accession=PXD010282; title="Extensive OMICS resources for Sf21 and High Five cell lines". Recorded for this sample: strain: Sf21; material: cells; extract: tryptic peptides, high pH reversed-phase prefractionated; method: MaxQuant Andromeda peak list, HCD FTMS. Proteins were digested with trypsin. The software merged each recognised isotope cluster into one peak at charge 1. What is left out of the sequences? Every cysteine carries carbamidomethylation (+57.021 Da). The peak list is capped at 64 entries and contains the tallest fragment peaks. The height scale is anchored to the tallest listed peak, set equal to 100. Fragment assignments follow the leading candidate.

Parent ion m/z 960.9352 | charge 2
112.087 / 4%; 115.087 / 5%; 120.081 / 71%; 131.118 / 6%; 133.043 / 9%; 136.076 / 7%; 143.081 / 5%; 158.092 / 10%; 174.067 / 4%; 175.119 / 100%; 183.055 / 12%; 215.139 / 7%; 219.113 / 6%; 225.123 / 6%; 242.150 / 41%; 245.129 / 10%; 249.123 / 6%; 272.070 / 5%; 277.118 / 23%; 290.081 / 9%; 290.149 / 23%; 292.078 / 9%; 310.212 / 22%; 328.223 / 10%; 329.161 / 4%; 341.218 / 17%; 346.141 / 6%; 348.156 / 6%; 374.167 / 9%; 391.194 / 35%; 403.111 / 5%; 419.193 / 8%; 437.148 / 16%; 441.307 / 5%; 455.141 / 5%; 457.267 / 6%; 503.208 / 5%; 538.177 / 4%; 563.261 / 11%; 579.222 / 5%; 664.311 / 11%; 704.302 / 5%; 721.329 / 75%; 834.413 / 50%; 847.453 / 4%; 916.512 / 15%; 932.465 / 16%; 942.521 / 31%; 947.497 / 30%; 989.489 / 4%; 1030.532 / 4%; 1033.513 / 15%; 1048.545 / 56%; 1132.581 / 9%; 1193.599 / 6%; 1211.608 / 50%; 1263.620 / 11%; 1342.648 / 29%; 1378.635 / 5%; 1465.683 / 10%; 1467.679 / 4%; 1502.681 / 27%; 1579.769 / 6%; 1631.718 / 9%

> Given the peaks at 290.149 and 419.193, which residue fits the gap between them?
Measured gap 129.044 versus residue mass 129.043: a match to glutamate (E).

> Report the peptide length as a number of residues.
Length: 16 residues.

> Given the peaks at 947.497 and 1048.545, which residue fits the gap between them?
With a residue mass of 101.048, threonine (T) matches the gap of 101.048.

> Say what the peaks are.
175.119 [y1] | 563.261 [y4] | 664.311 [y5] | 721.329 [y6] | 834.413 [y7] | 947.497 [y8] | 1048.545 [y9] | 1211.608 [y10] | 1342.648 [y11] | 1502.681 [y12] | 143.081 [b2] | 290.149 [b3] | 419.193 [b4] | 579.222 [b5] | 1631.718 [b14] | 158.092 [y1-17] | 704.302 [y6-17] | 1030.532 [y9-18] | 1193.599 [y10-18] | 115.087 [a2] | 391.194 [a4] | 215.139 [internal TL] | 219.113 [internal AF] | 249.123 [internal FE-28] | 272.070 [internal EC-18] | 277.118 [internal FE] | 290.081 [internal EC] | 292.078 [internal CM] | 310.212 [internal TLL-18] | 328.223 [internal TLL] | 348.156 [internal AFE] | 437.148 [internal FEC] | 455.141 [internal CMY] | 112.087 [immonium R-17] | 120.081 [immonium F] | 133.043 [immonium C(cam)] | 136.076 [immonium Y]

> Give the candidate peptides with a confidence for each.
AAFECMYTLLGTCLDR (confident)

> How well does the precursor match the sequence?
The calculated value is m/z 960.9363, and the resulting error is -1.1 ppm.

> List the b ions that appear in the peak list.
b2, b3, b4, b5 and b14.